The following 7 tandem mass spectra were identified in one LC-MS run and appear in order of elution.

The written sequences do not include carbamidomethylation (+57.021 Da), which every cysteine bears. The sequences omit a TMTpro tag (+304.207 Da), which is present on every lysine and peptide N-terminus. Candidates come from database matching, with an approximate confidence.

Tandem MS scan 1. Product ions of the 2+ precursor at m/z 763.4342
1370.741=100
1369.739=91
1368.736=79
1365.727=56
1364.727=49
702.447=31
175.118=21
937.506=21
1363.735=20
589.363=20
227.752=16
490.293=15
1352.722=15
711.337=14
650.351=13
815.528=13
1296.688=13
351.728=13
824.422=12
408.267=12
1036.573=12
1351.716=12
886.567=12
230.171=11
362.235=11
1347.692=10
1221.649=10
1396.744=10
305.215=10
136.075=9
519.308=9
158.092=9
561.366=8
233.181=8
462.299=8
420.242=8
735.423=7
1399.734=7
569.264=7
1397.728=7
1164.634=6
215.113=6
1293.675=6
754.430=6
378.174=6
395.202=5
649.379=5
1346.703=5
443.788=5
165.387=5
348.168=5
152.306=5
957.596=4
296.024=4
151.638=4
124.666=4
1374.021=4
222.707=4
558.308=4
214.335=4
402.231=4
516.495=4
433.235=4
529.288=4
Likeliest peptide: GQVLIAASSYGR [99%]
Error: -3.0 ppm; Bond coverage: 9 of 11; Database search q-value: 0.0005
Fragment matches: b4 702.447; y1 175.118; y9 937.506; b3 589.363; b2 490.293; y7 711.337; b5 815.528; y8 824.422; y10 1036.573; b6 886.567; b1 362.235; intact tag 305.215; imm(Y) 136.075; y1-NH3 158.092; a3 561.366; a2 462.299; y5 569.264; y11 1164.634; y2-NH3 215.113; precursor-H2O²⁺ 754.430; y3-NH3 378.174; y3 395.202; b7 957.596

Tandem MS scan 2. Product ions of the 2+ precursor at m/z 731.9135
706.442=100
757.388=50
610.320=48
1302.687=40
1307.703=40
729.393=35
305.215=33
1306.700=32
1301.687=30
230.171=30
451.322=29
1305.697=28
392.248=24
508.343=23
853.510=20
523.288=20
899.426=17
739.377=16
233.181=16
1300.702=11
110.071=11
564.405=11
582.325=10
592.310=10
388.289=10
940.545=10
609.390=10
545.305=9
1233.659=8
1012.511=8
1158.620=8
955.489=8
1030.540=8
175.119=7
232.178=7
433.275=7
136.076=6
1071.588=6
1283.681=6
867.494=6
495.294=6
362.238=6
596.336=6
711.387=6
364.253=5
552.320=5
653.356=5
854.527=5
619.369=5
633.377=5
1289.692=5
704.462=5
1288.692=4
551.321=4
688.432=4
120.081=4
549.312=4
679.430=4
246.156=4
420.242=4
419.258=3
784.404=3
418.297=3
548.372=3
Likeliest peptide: SMSFPTGK [99%]
Error: -1.5 ppm; Bond coverage: 7 of 7; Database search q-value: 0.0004
Fragment matches: y4 706.442; b4 757.388; b3 610.320; a4 729.393; intact tag 305.215; y1 451.322; b1 392.248; y2 508.343; y5 853.510; b2 523.288; b4-H2O 739.377; a3 582.325; b3-H2O 592.310; y6 940.545; y3 609.390; b7 1012.511; b6 955.489; y7 1071.588; a2 495.294; a1 364.253; y4-H2O 688.432; imm(F) 120.081

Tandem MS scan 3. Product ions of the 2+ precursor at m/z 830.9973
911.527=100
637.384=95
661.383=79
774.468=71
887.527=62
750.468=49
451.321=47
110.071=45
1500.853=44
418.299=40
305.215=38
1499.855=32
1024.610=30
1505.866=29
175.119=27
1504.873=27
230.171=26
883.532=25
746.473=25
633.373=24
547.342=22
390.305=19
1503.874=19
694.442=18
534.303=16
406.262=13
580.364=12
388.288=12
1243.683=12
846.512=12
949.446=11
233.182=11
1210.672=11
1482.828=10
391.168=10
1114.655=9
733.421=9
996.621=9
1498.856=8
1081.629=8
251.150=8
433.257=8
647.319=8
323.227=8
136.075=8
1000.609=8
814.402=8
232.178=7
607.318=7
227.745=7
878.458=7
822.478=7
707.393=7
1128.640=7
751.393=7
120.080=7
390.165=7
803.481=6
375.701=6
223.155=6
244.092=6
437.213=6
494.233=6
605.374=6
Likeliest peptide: IENIHIGEK [99%]
Error: -0.3 ppm; Bond coverage: 8 of 8; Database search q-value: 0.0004
Fragment matches: b5 911.527; y3 637.384; b3 661.383; b4 774.468; y5 887.527; y4 750.468; y1 451.321; imm(H) 110.071; b1 418.299; intact tag 305.215; b6 1024.610; a5 883.532; a4 746.473; b2 547.342; a1 390.305; y2 580.364; b8 1210.672; y7 1114.655; a6 996.621; b7 1081.629; int IH 251.150; y6 1000.609; precursor-NH3²⁺ 822.478; int IH-CO 223.155; int EN 244.092; int HIGE 437.213; int ENIH 494.233

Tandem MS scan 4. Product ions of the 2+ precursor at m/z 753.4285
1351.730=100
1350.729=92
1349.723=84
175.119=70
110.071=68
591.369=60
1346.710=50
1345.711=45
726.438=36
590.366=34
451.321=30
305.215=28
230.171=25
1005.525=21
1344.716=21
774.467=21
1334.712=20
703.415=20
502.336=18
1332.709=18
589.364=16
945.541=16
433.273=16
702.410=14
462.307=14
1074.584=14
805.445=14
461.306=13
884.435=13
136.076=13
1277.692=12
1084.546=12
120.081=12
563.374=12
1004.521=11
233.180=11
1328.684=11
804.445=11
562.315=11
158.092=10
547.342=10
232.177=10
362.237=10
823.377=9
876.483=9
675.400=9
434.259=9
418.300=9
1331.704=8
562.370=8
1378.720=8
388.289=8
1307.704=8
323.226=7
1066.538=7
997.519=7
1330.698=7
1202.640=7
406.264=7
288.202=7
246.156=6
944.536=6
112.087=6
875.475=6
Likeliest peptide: QELEAELTLR [90%]
Error: +0.2 ppm; Bond coverage: 8 of 9; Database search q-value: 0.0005
Fragment matches: y1 175.119; intact tag 305.215; y4 502.336; b1 433.273; y6 702.410; b6 1004.521; b4 804.445; b2 562.315; y1-NH3 158.092; b3 675.400; y2 288.202; y8 944.536; imm(R-NH3) 112.087; b5 875.475

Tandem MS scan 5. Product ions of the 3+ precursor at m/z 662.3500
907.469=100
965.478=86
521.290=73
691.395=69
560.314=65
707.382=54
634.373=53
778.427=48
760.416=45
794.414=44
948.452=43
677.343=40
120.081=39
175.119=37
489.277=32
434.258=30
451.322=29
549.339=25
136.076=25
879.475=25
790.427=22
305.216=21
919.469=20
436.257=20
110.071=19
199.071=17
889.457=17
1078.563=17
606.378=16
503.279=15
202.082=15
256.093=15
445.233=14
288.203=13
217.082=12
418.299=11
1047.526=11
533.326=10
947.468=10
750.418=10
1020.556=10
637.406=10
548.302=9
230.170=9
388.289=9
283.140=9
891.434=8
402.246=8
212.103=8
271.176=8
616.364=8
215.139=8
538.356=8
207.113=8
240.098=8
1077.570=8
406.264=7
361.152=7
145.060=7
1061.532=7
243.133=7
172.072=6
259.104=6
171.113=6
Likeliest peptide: ESIGSELGNSFASNIR [99%]
Error: +4.8 ppm; Bond coverage: 15 of 15; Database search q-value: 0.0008
Fragment matches: b6 907.469; y9 965.478; b2 521.290; b4 691.395; y5 560.314; y6 707.382; b3 634.373; b5 778.427; b5-H2O 760.416; y7 794.414; y9-NH3 948.452; imm(F) 120.081; y1 175.119; y4 489.277; b1 434.258; a6 879.475; intact tag 305.216; int SE-H2O 199.071; b6-H2O 889.457; y10 1078.563; a3 606.378; b2-H2O 503.279; int NS 202.082; y2 288.203; int SE 217.082; y9-H2O 947.468; b7 1020.556; y8-NH3 891.434; y3 402.246; y2-NH3 271.176; b3-H2O 616.364; int EL-CO 215.139; b8 1077.570; a1 406.264; int GS 145.060; y10-NH3 1061.532; int EL 243.133; int GN 172.072; int GNS 259.104; int IG 171.113

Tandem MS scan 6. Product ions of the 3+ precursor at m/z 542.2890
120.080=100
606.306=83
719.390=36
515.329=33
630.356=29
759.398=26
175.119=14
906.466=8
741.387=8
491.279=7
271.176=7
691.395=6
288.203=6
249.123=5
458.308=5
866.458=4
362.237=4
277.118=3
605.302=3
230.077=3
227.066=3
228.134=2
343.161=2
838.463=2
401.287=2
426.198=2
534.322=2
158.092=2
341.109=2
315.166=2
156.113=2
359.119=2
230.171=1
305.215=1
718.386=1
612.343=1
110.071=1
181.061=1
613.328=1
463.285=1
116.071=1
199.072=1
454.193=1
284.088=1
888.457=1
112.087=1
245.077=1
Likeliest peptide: GEDLFEDGGIIR [99%]
Error: +1.4 ppm; Bond coverage: 11 of 11; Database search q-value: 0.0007
Fragment matches: imm(F) 120.080; b3 606.306; b4 719.390; y5 515.329; y6 630.356; y7 759.398; y1 175.119; y8 906.466; y7-H2O 741.387; b2 491.279; y2-NH3 271.176; a4 691.395; y2 288.203; int FE-CO 249.123; y4 458.308; b5 866.458; b1 362.237; int FE 277.118; int DGG 230.077; int ED-H2O 227.066; int GGI 228.134; int DGGI 343.161; a5 838.463; y3 401.287; y1-NH3 158.092; int EDGG 359.119; intact tag 305.215; y6-H2O 612.343; y6-NH3 613.328; a2 463.285; y8-H2O 888.457; imm(R-NH3) 112.087; int ED 245.077

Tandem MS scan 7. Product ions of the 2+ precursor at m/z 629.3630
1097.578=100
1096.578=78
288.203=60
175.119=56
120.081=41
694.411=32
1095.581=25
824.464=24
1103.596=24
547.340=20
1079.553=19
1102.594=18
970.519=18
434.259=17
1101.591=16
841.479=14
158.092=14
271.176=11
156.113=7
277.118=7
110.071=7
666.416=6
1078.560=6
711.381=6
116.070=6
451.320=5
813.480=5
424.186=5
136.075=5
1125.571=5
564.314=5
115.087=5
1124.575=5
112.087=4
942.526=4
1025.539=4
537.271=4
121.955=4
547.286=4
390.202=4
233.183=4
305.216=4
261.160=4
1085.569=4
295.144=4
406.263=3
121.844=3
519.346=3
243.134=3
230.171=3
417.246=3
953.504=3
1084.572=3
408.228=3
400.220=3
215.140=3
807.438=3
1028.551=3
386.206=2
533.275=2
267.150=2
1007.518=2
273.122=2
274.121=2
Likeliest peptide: ELFFELR [99%]
Error: +2.0 ppm; Bond coverage: 6 of 6; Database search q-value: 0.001
Fragment matches: y2 288.203; y1 175.119; imm(F) 120.081; b3 694.411; y6 824.464; b2 547.340; b5 970.519; b1 434.259; b4 841.479; y1-NH3 158.092; y2-NH3 271.176; int FE 277.118; a3 666.416; y5 711.381; a4 813.480; int FFE 424.186; y4 564.314; imm(R-NH3) 112.087; a5 942.526; int LFFE 537.271; y4-NH3 547.286; int FEL 390.202; intact tag 305.216; int LF 261.160; int FF 295.144; a1 406.263; a2 519.346; int EL 243.134; y3 417.246; int LFF 408.228; y3-NH3 400.220; int EL-CO 215.140; y6-NH3 807.438; int FF-CO 267.150

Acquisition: This one is from Homo sapiens. Protease used: trypsin. Fragmentation by HCD.